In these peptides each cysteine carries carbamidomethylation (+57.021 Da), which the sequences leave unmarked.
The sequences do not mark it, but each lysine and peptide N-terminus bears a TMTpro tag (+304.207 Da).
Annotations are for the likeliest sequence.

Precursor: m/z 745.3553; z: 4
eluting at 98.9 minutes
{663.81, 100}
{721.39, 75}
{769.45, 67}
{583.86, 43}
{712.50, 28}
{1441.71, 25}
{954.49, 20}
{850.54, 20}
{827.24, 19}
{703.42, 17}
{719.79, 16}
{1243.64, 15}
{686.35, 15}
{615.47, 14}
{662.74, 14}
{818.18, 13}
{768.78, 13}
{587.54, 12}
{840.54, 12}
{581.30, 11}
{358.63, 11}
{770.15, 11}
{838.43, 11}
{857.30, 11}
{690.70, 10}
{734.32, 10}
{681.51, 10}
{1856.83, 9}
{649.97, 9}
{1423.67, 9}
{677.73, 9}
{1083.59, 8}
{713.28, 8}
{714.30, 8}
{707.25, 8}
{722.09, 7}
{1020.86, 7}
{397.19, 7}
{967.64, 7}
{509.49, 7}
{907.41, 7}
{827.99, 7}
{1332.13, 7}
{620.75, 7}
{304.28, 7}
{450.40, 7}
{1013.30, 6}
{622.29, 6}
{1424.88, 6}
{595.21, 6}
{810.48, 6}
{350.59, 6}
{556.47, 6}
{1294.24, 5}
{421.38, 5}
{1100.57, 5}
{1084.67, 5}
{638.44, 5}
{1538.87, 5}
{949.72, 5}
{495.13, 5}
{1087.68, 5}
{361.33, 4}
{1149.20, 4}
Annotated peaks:
361.33,y2
595.21,y4
840.54,y6
954.49,y7
1083.59,y8
1243.64,y9
622.29,y9(2+)
1441.71,y11
721.39,y11(2+)
827.24,y13(2+)
734.32,b4
583.86,b5(2+)
1013.30,b12(2+)
663.81,b6(2+) or y10-H2O(2+)
712.50,b7(2+) or y11-H2O(2+)
769.45,b8(2+) or y12-H2O(2+)
818.18,b9(2+) or y13-H2O(2+)
1423.67,b7 or y11-H2O
1084.67,y8 M+1
Call: AGDWKCPNPTCENMNFSWR, almost certain
Modified residues: only the fixed ones; Molecular formula: C117[13C]14H194N32[15N]4O37S3; Calculated mass: 2977.3919 Da; Explained intensity: 55%; Protein: RNA-binding protein FUS (FUS, P35637); Location: 423-441; Protein's organism: Homo sapiens; Order not shown by the fragments: A1-W4, P7-N8, P9-T10, M14-N15, F16-S17, W18-R19

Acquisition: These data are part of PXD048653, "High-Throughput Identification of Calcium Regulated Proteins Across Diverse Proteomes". The material is from Homo sapiens. The sample: strain: HEK293T; material: cell lysate, soluble fraction after heating; treatment: thermal gradient 42-62 °C (PISA). Cleaved with trypsin. Recorded with CID fragmentation (instrument: Orbitrap Eclipse). The fragment scans are low resolution (about ±0.5 m/z).